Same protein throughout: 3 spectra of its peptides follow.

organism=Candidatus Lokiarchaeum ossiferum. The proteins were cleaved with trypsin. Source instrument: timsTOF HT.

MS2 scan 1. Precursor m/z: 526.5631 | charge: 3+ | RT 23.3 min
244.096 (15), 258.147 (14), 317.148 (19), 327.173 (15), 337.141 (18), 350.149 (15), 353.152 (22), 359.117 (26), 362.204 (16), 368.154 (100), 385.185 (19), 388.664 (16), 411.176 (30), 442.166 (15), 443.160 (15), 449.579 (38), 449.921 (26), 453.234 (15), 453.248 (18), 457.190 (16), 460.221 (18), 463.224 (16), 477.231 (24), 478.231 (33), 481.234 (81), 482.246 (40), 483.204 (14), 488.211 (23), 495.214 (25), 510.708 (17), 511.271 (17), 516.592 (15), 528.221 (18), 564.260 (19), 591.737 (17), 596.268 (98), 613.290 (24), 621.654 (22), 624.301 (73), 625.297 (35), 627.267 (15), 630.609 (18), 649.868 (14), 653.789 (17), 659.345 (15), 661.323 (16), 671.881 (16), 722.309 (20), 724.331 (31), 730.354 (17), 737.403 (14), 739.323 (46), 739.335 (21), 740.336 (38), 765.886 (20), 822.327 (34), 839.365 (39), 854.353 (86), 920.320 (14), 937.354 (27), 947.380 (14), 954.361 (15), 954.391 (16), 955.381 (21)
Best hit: THEIDQDDFDSQK
Conf.: 0.99
Fragment assignments: b(3) (368.154) | b(5) (596.268) | y(7) (854.353) | b(4) (481.234) | y(5) (624.301) | y(6) (739.323) | b(7) (839.365) | b(7)-NH3 (822.327) | b(6) (724.331) | b(7)-H2O(2+) (411.176) | b(8)-NH3 (937.354) | int(DQD) (359.117) | y(4) (477.231) | y(6)-NH3 (722.309) | a(4) (453.248) | y(3) (362.204) | b(4)-H2O (463.224) | b(8) (954.391) | b(3)-H2O (350.149) | y(2)-NH3 (258.147) | y(8)-NH3(2+) (483.204)

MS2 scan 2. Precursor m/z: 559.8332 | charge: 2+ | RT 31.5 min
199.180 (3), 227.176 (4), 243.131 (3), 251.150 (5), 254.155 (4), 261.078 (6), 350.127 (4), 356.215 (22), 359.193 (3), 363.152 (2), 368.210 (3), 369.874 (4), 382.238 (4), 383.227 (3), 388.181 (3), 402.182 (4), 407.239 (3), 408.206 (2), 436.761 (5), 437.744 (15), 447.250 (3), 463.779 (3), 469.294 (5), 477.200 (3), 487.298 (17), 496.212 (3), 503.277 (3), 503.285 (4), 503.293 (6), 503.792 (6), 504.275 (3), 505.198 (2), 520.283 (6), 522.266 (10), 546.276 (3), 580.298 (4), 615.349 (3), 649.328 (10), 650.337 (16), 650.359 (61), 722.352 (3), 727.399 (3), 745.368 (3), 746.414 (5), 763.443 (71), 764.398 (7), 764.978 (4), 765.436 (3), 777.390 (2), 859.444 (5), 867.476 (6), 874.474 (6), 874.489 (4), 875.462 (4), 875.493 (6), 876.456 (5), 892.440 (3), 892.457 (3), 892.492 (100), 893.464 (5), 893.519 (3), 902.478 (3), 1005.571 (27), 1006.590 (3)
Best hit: ILELYSRPK
Conf.: 0.99
Fragment assignments: y(7) (892.492) | y(6) (763.443) | y(5) (650.359) | y(8) (1005.571) | b(3) (356.215) | y(4) (487.298) | y(7)-H2O(2+) (437.744) | y(7)-H2O (874.474) | y(8)(2+) iso1 (503.792) | b(7) (875.493) | y(8)(2+) (503.293) | int(LYSR) (520.283) | b(4) (469.294) | y(6)-NH3 (746.414) | b(2) (227.176) | y(7)-NH3 (875.462) | a(2) (199.180) | int(LE) (243.131)

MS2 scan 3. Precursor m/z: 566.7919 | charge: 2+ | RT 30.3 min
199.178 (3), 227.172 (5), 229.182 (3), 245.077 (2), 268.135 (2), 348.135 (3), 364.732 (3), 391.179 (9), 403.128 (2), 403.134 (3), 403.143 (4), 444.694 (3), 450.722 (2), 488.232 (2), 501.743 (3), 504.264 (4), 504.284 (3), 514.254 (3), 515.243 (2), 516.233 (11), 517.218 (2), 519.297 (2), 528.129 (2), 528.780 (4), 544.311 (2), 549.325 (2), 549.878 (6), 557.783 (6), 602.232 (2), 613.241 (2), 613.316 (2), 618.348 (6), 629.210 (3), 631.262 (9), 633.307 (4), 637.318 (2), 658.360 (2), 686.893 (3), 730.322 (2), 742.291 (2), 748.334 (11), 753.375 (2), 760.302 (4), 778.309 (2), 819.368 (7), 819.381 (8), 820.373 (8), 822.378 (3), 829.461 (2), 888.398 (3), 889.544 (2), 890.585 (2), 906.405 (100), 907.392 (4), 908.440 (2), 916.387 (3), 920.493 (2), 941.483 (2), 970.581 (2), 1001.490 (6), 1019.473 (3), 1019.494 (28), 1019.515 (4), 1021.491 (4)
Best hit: ILSADEIDEK
Conf.: 0.99
Fragment assignments: y(8) (906.405) | y(9) (1019.494) | y(6) (748.334) | y(3) (391.179) | y(7) (819.368) | y(9)-H2O (1001.490) | prec-H2O(2+) (557.783) | b(2) (227.172) | y(4) (504.264) | int(SADE) (403.143) | y(5) (633.307) | y(9)-NH3(2+) (501.743) | a(2) (199.178) | y(8)-H2O(2+) (444.694) | y(8)-H2O (888.398) | y(6)-H2O (730.322) | int(DE) (245.077)

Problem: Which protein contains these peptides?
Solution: Zinc-ribbon domain-containing protein (NEF87_002746, A0ABY6HSR3).

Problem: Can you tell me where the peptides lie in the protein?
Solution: ILSADEIDEK (87-96), THEIDQDDFDSQK (279-291), ILELYSRPK (307-315).

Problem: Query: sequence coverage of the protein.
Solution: 32 out of 320 residues (10%).